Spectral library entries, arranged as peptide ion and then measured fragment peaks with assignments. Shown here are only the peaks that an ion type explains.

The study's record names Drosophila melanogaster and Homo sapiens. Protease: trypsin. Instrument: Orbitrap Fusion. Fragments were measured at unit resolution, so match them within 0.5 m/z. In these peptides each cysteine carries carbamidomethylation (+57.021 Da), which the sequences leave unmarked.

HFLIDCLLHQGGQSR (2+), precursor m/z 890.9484
120.0 14 imm(F)
175.0 25 y1
257.1 52 a2
285.1 92 b2
380.1 56 b3-H2O
398.2 53 b3
504.2 29 y5
505.1 10 y5 13C
511.2 24 b4
575.2 21 b9²⁺
626.3 22 b5
632.2 30 y6
633.2 14 y6 13C
748.9 40 y13²⁺
769.2 64 y7
770.2 15 y7 13C
822.3 26 y14²⁺
882.4 100 y8
883.4 23 y8 13C
899.3 14 b7
995.3 12 y9
1012.4 26 b8
1013.4 11 b8 13C
1155.4 27 y10
1156.4 11 y10 13C
1270.5 18 y11
1271.4 12 y11 13C
1496.7 11 y13
Confidence in the match: 0.99

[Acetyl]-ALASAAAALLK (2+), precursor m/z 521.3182
129.1 40 y1-H2O
147.0 42 y1
199.1 10 a2
227.1 94 b2
260.2 17 y2
298.1 24 b3
367.0 18 b4-H2O
373.2 23 y3
444.0 18 y4
512.2 13 precursor-H2O²⁺
515.1 34 y5
586.2 48 y6
587.3 10 y6 13C
651.2 11 b8-H2O
657.2 30 y7
744.3 100 y8
745.3 27 y8 13C
815.3 56 y9
816.3 22 y9 13C
Confidence in the match: 0.99

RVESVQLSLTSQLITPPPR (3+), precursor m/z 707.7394
233.8 15 y4²⁺
284.3 6 y5²⁺
350.4 6 b6²⁺
369.4 10 y3
407.0 10 b7²⁺
450.4 13 b8²⁺
466.4 100 y4
467.3 18 y4 13C
498.0 21 b9-H2O²⁺
506.8 5 b9²⁺
543.4 5 a5
548.4 9 b10-H2O²⁺
557.5 31 b10²⁺
567.3 58 y5
568.3 12 y5 13C
571.3 12 b5
591.7 13 b11-H2O²⁺
680.4 51 y6
699.3 21 b6
700.3 6 b6 13C
721.5 23 b13²⁺
793.5 22 y7
812.4 18 b7
813.4 6 b7 13C
828.6 8 b15²⁺
881.4 15 b8-H2O
899.4 18 b8
900.4 6 b8 13C
921.5 9 y8
1008.5 11 y9
1009.5 4 y9 13C
1012.5 22 b9
1013.5 8 b9 13C
1109.6 9 y10
1110.5 4 y10 13C
1113.5 9 b10
1328.6 4 b12
Confidence in the match: 0.99